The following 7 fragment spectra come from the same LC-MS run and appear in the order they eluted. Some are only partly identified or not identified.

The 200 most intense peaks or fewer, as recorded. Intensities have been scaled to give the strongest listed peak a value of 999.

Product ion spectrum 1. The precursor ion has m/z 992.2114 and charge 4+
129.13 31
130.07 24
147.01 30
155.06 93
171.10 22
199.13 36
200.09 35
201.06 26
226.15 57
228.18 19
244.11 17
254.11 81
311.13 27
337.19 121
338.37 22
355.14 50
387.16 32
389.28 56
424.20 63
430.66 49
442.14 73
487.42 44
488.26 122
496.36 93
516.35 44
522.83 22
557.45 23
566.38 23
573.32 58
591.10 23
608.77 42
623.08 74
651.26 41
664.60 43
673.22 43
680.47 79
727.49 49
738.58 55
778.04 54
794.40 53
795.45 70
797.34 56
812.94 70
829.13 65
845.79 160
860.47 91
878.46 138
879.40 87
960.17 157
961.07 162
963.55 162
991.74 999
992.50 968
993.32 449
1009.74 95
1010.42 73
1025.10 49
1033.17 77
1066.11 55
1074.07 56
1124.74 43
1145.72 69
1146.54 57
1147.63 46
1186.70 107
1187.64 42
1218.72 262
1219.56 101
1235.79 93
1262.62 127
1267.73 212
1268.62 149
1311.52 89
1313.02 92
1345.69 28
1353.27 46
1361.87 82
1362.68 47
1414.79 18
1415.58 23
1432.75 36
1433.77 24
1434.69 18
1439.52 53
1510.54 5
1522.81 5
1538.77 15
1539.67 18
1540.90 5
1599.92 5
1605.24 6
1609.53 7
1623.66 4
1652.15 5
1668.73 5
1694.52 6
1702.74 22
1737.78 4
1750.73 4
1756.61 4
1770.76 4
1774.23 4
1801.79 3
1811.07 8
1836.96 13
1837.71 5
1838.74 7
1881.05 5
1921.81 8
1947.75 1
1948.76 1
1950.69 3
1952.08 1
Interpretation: TPPRDLPTIPGVTSPSSDEPPM[+15.9949]EASQSHLRNS[+79.9663]PEDK (60%) / TPPRDLPTIPGVTSPSSDEPPM[+15.9949]EASQS[+79.9663]HLRNSPEDK (20%) / TPPRDLPTIPGVTSPSSDEPPM[+15.9949]EAS[+79.9663]QSHLRNSPEDK (10%)
Same sequence; the site is what is uncertain.
Species: Homo sapiens
Fragment assignments for the first candidate: y1-H2O = 129.13, y1 = 147.01, a2 = 171.10, b2 = 199.13, y2-H2O = 244.11, b7²⁺ = 389.28, y4 = 488.26, b9²⁺ = 496.36, y5-H3PO4 = 557.45, b11²⁺ = 573.32, b12²⁺ = 623.08, b6 = 680.47, y22³⁺ = 845.79, b8-H2O = 860.47, b8 = 878.46, b8 isotope = 879.40, y26³⁺ or y27-H3PO4³⁺ = 960.17, y17-H3PO4²⁺ = 961.07, b11 = 1145.72, b11 isotope = 1146.54, b34³⁺ = 1235.79, y10 = 1262.62, y22²⁺ = 1267.73, y23²⁺ = 1311.52, b13 = 1345.69, y24²⁺ = 1361.87, b14-H2O = 1414.79, b14 = 1432.75, b14 isotope = 1433.77, y16 = 1921.81

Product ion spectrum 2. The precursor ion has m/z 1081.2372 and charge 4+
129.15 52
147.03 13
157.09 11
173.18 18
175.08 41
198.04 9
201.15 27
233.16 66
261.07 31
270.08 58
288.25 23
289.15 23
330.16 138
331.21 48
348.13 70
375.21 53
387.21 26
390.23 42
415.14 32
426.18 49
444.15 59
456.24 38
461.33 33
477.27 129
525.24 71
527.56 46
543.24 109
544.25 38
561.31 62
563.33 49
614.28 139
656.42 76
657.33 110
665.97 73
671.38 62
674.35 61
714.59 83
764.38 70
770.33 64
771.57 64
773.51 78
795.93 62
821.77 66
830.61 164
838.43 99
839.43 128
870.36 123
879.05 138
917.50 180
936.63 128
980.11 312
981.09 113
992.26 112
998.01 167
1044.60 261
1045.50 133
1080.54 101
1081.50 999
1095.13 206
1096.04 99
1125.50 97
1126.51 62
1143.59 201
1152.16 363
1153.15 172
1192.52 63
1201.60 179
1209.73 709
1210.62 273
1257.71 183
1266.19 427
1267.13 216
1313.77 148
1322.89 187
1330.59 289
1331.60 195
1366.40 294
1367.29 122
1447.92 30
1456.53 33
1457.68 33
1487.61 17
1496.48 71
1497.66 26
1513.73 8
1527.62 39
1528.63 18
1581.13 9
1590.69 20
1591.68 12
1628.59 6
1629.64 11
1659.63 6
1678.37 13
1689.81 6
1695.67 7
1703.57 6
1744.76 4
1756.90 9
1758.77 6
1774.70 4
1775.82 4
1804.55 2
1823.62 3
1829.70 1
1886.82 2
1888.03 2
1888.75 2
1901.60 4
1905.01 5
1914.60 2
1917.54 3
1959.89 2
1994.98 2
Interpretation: SSISSVLKDPDSNPYSLLDNTESDQTADTDASESHHSTNR selected as M+1 (85%)
Molecular formula: C175H274N52O76 | Theoretical neutral mass: 4319.9174 Da | Species: Homo sapiens
Fragment assignments: b3-H2O = 270.08, b3 = 288.25, y2 = 289.15, b4 = 375.21, y3 = 390.23, b5-H2O = 444.15, y4 = 477.27, b6-H2O = 543.24, b6-H2O isotope = 544.25, b6 = 561.31, y10²⁺ = 563.33, y5 = 614.28, b7-H2O = 656.42, b13²⁺ = 665.97, y12²⁺ = 671.38, b7 = 674.35, b14²⁺ = 714.59, y14²⁺ = 764.38, b15²⁺ = 795.93, y7 = 838.43, b16²⁺ = 839.43, y16²⁺ = 879.05, b9 = 917.50, y17²⁺ = 936.63, y18²⁺ = 980.11, y27³⁺ = 998.01, y19²⁺ = 1044.60, y20²⁺ = 1095.13, y10 = 1125.50, y10 isotope = 1126.51, y21²⁺ = 1152.16, y22²⁺ = 1209.73, y23²⁺ = 1266.19, y24-H2O²⁺ or b13-NH3 = 1313.77, y24²⁺ = 1322.89, b13 = 1330.59, b13 isotope = 1331.60, y25²⁺ = 1366.40, y26²⁺ = 1447.92, y13 = 1456.53, y13 isotope = 1457.68, y27²⁺ = 1496.48, y14 = 1527.62, y14 isotope = 1528.63, b15 = 1590.69, b15 isotope = 1591.68

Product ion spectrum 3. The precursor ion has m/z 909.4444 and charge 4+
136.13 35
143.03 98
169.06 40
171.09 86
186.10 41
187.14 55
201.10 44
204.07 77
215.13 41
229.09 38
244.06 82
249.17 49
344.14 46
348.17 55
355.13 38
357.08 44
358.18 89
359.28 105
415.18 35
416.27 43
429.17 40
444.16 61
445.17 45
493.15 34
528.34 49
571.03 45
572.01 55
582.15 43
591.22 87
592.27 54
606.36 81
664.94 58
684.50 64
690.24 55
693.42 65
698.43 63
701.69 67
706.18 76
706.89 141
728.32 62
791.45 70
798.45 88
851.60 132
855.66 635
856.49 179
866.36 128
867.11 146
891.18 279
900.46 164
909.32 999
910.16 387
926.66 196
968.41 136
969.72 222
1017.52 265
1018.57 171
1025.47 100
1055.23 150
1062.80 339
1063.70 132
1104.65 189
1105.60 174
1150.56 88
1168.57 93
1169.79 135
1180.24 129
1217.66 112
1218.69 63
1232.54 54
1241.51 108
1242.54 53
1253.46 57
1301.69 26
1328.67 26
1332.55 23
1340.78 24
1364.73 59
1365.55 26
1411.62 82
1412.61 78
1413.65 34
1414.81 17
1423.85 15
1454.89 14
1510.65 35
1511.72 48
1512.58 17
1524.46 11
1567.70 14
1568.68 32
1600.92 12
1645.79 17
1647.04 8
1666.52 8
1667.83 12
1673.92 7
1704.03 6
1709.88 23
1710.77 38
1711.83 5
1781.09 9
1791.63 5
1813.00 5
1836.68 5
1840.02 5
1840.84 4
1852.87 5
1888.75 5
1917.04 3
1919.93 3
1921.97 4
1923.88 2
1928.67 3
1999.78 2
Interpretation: GISEDSHLESLQDVGQSAAPTFM[+15.9949]ISPETVTGTGKK selected as M+1 (85%)
Molecular formula: C154H249N41O58S | Theoretical neutral mass: 3632.7516 Da | Species: Homo sapiens
Fragment assignments: a2 = 143.03, b2 = 171.09, y4-H2O = 415.18, y4-NH3 = 416.27, b10²⁺ = 528.34, y6 = 591.22, b13²⁺ = 706.18, y8 = 791.45, y16²⁺ = 855.66, y17²⁺ = 891.18, y18²⁺ = 926.66, b9 = 968.41, y19²⁺ = 969.72, y10 = 1017.52, y10 isotope = 1018.57, y20-NH3²⁺ or y20-H2O²⁺ = 1025.47, y21²⁺ = 1062.80, y11 = 1104.65, b11-H2O = 1150.56, b11 = 1168.57, y23²⁺ = 1169.79, y12 = 1217.66, y12 isotope = 1218.69, y13 = 1364.73, y13 isotope = 1365.55, b13 = 1411.62, b13 isotope = 1412.61, y28²⁺ = 1454.89, b14 = 1510.65, y14 = 1511.72, y14 isotope = 1512.58, b15 = 1567.70, y16 = 1709.88

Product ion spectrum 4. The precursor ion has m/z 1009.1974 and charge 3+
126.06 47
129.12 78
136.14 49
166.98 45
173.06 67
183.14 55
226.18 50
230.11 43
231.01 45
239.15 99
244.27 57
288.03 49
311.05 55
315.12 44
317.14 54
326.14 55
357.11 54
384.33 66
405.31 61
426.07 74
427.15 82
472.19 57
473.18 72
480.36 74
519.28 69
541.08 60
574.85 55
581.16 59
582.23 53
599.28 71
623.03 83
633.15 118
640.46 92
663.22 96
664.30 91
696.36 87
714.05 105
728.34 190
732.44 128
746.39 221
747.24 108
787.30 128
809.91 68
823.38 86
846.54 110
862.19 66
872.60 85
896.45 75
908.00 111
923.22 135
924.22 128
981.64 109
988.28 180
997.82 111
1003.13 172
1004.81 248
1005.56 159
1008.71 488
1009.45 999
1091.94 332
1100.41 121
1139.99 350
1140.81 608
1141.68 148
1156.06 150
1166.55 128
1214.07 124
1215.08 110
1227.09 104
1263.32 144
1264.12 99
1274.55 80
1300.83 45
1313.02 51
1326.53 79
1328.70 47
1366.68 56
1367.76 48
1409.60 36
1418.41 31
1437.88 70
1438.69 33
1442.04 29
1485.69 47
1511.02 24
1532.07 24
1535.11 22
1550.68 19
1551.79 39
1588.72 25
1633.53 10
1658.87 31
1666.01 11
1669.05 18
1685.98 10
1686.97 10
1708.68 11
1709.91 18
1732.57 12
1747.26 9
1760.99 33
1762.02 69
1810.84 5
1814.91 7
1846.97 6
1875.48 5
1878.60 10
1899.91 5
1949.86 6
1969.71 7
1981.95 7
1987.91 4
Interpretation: THSTATM[+15.9949]PPPIN[+0.9840]PILASLQHNSILTPTR (45%) / THSTATM[+15.9949]PPPINPILASLQHN[+0.9840]SILTPTR (15%) / THSTATM[+15.9949]PPPINPILASLQ[+0.9840]HNSILTPTR (10%)
Same sequence; the site is what is uncertain.
Fragment assignments for the first candidate: b2 = 239.15, b3 = 326.14, b4 = 427.15, b10²⁺ = 519.28, b6-H2O = 581.16, b6 = 599.28, b12²⁺ = 633.15, y11²⁺ = 640.46, y19³⁺ = 696.36, b7-H2O or y20³⁺ = 728.34, b7 = 746.39, b7 isotope = 747.24, y7 = 787.30, y22³⁺ = 809.91, y15-H2O²⁺ = 823.38, precursor-H2O³⁺ = 1003.13, y20²⁺ = 1091.94, y21²⁺ = 1140.81, y10 = 1166.55, y22²⁺ = 1214.07, y12 = 1366.68, y12 isotope = 1367.76, y13 = 1437.88, y13 isotope = 1438.69, y14 = 1550.68, b15 = 1588.72, y16 = 1760.99, b19 = 1987.91

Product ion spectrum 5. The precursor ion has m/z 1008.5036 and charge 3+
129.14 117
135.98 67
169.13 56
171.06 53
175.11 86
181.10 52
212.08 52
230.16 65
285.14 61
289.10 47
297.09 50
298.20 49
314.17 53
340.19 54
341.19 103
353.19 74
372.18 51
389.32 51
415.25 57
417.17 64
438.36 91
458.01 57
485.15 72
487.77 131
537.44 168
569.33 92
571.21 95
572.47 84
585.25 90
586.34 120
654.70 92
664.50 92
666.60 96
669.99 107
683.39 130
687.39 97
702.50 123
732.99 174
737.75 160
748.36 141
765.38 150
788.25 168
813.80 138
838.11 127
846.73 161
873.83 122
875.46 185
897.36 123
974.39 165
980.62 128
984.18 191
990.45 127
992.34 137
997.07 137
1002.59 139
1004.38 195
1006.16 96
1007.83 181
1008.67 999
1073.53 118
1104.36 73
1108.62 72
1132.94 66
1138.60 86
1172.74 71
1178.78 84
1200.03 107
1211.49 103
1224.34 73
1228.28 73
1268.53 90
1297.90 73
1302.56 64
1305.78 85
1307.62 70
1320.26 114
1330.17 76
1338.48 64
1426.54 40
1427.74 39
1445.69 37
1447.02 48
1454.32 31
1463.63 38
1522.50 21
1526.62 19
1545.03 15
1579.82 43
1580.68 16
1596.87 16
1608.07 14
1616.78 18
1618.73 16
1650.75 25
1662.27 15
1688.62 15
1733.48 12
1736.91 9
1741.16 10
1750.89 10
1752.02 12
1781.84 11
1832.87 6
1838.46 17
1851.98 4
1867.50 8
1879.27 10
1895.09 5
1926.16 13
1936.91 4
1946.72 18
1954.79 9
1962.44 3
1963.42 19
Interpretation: NRAPTGYDVVAQTADGVDADLWKDGLFK selected as M+1 (75%)
Fragment assignments: y1-H2O = 129.14, imm. Y = 135.98, a3 = 314.17, y3-H2O = 389.32, b8²⁺ = 438.36, b9²⁺ = 487.77, b10²⁺ = 537.44, b13²⁺ = 687.39, b8 = 875.46, b9 = 974.39, b10 = 1073.53, y11 = 1307.62, y13 = 1463.63, b16 = 1616.78, y16 = 1750.89, y16 isotope = 1752.02

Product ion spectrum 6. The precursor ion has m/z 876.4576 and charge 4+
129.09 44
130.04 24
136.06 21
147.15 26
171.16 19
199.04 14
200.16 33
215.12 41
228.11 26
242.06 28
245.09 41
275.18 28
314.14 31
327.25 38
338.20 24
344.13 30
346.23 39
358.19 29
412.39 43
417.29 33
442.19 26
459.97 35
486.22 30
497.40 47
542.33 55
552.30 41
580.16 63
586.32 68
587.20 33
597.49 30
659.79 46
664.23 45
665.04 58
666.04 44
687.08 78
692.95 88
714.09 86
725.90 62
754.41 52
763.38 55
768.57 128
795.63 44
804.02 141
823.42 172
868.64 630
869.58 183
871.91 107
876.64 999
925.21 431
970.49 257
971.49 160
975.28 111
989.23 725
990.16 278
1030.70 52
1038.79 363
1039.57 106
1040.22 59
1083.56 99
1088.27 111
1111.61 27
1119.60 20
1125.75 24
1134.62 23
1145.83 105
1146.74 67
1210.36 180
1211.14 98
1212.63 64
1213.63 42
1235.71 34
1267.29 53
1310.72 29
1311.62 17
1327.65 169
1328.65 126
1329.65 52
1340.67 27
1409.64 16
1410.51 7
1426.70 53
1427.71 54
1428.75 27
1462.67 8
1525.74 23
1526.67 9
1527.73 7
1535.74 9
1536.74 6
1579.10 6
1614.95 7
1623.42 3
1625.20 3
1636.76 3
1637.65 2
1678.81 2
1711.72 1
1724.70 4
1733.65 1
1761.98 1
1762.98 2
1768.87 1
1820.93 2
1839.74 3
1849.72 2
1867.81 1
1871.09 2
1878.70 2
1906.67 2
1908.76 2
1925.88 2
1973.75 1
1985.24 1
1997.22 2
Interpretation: RGLPQLGTLGAGNHYAEIQVVDEIFNEYAAKK selected as M+1 (70%) / RGLPQLGTLGAGNHYAEIQ[+0.9840]VVDEIFNEYAAKK (20%)
The 1 Da shift has two readings: isotope or deamidation.
Species: Homo sapiens
Fragment assignments for the first candidate: imm. Y = 136.06, y1 = 147.15, y2 = 275.18, b3 = 327.25, y3 = 346.23, y4 = 417.29, b10²⁺ = 497.40, y9²⁺ = 542.33, b5 = 552.30, y5 = 580.16, y11²⁺ = 664.23, b14²⁺ = 687.08, b20³⁺ = 692.95, y12²⁺ = 714.09, b21³⁺ = 725.90, y13²⁺ = 763.38, b15²⁺ = 768.57, b16²⁺ = 804.02, y7 or b8 = 823.42, b17²⁺ = 868.64, precursor-H2O⁴⁺ = 871.91, b18²⁺ = 925.21, y8 = 970.49, y8 isotope = 971.49, y17-H2O²⁺ or b27³⁺ = 975.28, b19²⁺ = 989.23, b20²⁺ = 1038.79, y9 = 1083.56, b21²⁺ = 1088.27, b22²⁺ = 1145.83, b23²⁺ = 1210.36, y10 = 1212.63, y10 isotope = 1213.63, b13 = 1235.71, y11 = 1327.65, y11 isotope = 1328.65, y12-NH3 = 1409.64, y12-NH3 isotope = 1410.51, y12 = 1426.70, y12 isotope = 1427.71, y13 = 1525.74, y13 isotope = 1526.67

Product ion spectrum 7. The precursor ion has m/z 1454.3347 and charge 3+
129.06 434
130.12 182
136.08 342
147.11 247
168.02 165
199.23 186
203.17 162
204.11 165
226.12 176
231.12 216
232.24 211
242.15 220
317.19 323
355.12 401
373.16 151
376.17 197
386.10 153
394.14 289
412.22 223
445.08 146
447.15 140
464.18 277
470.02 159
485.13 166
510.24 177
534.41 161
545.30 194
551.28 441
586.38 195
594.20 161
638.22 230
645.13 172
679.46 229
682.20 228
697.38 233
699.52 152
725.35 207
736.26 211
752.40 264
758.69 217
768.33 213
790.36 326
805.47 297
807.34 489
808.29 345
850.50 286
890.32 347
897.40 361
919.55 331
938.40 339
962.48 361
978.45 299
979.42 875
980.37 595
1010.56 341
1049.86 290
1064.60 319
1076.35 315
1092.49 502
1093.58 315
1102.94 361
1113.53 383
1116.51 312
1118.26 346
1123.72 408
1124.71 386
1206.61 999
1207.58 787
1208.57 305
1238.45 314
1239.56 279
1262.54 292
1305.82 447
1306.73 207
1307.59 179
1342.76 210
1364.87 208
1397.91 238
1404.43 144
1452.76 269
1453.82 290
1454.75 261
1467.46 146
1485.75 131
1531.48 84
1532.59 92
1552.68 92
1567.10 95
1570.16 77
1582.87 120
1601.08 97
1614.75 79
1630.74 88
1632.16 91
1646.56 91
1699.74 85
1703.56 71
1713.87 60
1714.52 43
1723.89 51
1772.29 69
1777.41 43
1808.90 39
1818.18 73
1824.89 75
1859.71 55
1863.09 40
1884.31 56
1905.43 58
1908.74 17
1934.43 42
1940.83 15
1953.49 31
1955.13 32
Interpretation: TASIKPEVALLDTQDMENM[+15.9949]SDDDGWEFVNLGDQQSFGIK selected as M+1 (75%) / TASIKPEVALLDTQDMEN[+0.9840]M[+15.9949]SDDDGWEFVNLGDQQSFGIK (5%)
Fragment assignments for the first candidate: y1-H2O = 129.06, y1 = 147.11, y2-H2O or b3-H2O = 242.15, y3 = 317.19, b4-H2O = 355.12, b4 = 373.16, y4-NH3 = 447.15, y4 = 464.18, y5 = 551.28, y6 = 679.46, y7-NH3 = 790.36, y7 = 807.34, b9 = 897.40, y9 = 979.42, y9 isotope = 980.37, b10 = 1010.56, y10 = 1092.49, y10 isotope = 1093.58, b11 = 1123.72, y11 = 1206.61, y11 isotope = 1207.58, y12 = 1305.82, y12 isotope = 1306.73, y27-H2O²⁺ = 1552.68, b15 = 1582.87, b16 = 1713.87, b32²⁺ = 1777.41, b34²⁺ = 1905.43

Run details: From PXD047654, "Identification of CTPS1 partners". Biological source: Homo sapiens. The sample: strain: HEK293T; material: cells; extract: GFP-Trap immunoprecipitate, on-bead tryptic digest. Enzymatic digestion was performed using trypsin. The mass spectrometer used was Orbitrap Fusion, with HCD as the fragmentation method. Fragments were measured at unit resolution, so match them within 0.5 m/z.